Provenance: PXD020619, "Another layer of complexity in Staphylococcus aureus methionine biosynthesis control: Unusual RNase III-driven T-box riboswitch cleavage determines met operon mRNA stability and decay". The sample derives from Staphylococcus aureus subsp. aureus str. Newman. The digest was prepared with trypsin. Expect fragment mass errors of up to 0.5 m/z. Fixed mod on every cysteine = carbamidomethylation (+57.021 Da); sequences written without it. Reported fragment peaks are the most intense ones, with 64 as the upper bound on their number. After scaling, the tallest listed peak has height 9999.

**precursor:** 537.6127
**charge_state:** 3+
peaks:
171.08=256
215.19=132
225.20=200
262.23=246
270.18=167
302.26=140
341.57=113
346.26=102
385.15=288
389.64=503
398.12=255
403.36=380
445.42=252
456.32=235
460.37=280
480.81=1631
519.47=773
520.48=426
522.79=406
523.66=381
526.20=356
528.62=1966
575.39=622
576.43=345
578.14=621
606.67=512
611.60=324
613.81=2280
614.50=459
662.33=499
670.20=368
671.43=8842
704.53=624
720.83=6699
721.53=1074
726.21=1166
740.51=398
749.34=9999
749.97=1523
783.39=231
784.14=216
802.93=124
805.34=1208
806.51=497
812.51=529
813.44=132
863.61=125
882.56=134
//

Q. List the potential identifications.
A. LGVDADK(+8.01)VTEDASFK(+8.01) - 99%

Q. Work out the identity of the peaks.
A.
| m/z | ion |
|---|---|
| 171.08 | b2 |
| 385.15 | b4 |
| 403.36 | y7++ |
| 456.32 | b5 |
| 460.37 | y4 |
| 575.39 | y5 |
| 613.81 | y11++ |
| 671.43 | y12++ |
| 704.53 | y6 |
| 720.83 | y13++ |
| 749.34 | y14++ |
| 805.34 | y7 |